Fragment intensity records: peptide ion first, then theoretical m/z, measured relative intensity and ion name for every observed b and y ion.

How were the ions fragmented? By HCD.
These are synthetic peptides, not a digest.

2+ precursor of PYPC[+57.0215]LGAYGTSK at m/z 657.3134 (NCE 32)
147.11 30 y1
234.14 7 y2
261.12 32 b2
392.21 6 y4
478.73 5 y9++
527.26 100 y10++
555.28 9 y5
608.79 11 y11++
683.34 29 y7
796.42 27 y8
956.45 21 y9
1053.50 79 y10

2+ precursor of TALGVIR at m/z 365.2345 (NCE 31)
173.09 41 b2
175.12 21 y1
279.19 2 y5++
288.20 6 y2
387.27 7 y3
444.29 84 y4
557.38 100 y5
628.41 14 y6

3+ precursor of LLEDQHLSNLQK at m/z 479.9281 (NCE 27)
147.11 4 y1
227.18 14 b2
275.17 2 y2
356.22 1 b3
368.68 1 b6++
388.26 1 y3
420.24 3 y7++
425.23 1 b7++
471.24 1 b4
484.27 5 y8++
502.30 2 y4
525.76 1 b9++
541.78 11 y9++
582.31 1 b10++
589.33 9 y5
599.30 1 b5
606.30 100 y10++
646.34 1 b11++
662.85 62 y11++
702.41 7 y6
736.36 2 b6
839.47 4 y7
967.53 1 y8
1050.52 1 b9
1082.56 1 y9
1163.61 1 b10